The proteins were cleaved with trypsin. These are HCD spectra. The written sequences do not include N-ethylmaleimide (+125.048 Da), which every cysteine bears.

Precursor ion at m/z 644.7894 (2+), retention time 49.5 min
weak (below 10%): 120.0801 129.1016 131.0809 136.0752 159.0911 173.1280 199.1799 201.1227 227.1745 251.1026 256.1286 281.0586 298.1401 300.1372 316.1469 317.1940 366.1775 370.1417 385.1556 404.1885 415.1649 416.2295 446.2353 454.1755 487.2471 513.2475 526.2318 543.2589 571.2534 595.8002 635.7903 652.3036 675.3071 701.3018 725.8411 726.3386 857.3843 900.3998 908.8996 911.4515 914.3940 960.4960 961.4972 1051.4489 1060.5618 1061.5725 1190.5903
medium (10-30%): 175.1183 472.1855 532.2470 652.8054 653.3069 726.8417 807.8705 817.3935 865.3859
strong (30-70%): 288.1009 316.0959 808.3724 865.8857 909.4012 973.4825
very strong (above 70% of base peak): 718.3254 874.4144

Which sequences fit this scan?
SCVGVWQNDR, 99%

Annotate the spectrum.
175.1183 -> y1+, 404.1885 -> y3+, 532.2470 -> y4+, 718.3254 -> y5+, 817.3935 -> y6+, 874.4144 -> y7+, 973.4825 -> y8+, 487.2471 -> y8++, 316.0959 -> b2+, 415.1649 -> b3+, 472.1855 -> b4+, 571.2534 -> b5+, 701.3018 -> y5-NH3+, 857.3843 -> y7-NH3+, 454.1755 -> b4-H2O+, 288.1009 -> a2+, 543.2589 -> a5+, 635.7903 -> parent-H2O++, 385.1556 -> internal-CVG, 159.0911 -> immonium W

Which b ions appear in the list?
b2, b3, b4 and b5.

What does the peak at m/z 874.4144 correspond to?
Identity of m/z 874.4144: y7+ - the last 7 residues (GVWQNDR), charge 1+.

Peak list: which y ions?
y1, y3, y4, y5, y6, y7 and y8.

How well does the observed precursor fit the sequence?
The calculated m/z is 644.7906, so the error is -1.8 ppm.